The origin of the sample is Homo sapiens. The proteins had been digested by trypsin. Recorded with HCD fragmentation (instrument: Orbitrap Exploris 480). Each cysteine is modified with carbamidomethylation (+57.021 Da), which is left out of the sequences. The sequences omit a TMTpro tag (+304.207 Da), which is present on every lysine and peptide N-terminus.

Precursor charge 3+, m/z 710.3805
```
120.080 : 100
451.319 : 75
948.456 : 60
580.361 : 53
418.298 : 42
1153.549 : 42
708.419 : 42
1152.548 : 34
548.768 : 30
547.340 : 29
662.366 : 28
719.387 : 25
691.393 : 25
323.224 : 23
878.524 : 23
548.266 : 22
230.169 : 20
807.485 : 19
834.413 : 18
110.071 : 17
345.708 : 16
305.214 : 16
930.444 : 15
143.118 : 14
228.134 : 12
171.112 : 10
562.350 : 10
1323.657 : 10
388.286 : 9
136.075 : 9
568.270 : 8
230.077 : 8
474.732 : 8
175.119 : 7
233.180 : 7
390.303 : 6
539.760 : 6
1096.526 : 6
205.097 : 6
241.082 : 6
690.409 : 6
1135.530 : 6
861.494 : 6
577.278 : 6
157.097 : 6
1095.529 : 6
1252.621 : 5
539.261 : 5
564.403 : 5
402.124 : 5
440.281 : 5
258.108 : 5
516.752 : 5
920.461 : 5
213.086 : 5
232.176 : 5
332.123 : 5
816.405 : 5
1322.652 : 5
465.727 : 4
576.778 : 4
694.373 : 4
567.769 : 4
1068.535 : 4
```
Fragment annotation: y1+ at 451.319, y2+ at 580.361, y3+ at 708.419, y4+ at 807.485, y5+ at 878.524, b1+ at 418.298, b2+ at 547.340, b3+ at 662.366, b4+ at 719.387, b5+ at 834.413, b6+ at 948.456, b7+ at 1095.529, b8+ at 1152.548, b10+ at 1322.652, y2-H2O+ at 562.350, y3-H2O+ at 690.409, y3-NH3+ at 691.393, y3-H2O++ at 345.708, y5-NH3+ at 861.494, b5-H2O+ at 816.405, b6-H2O+ at 930.444, b8-NH3+ at 1135.530, a1+ at 390.303, a6+ at 920.461, int VA-CO at 143.118, int GV at 157.097, int VA at 171.112, int FG at 205.097, int VQ at 228.134, int N[+0.9840]N at 230.077, int QE at 258.108, int DGN[+0.9840]N at 402.124, Imm-F at 120.080, whole tag at 305.214, b7+ 13C at 1096.526, b8+ 13C at 1153.549
Shortlist:
1. IEDGN[+0.9840]NFGVAVQEK (high)
Calculated mass: 2128.1297 Da
Error: -4.7 ppm
Share of listed intensity explained: 76%
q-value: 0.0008
Source protein: Proteasome activator complex subunit 1 (PSME1, Q06323)
Protein positions: 142-155
Order not shown by the fragments: none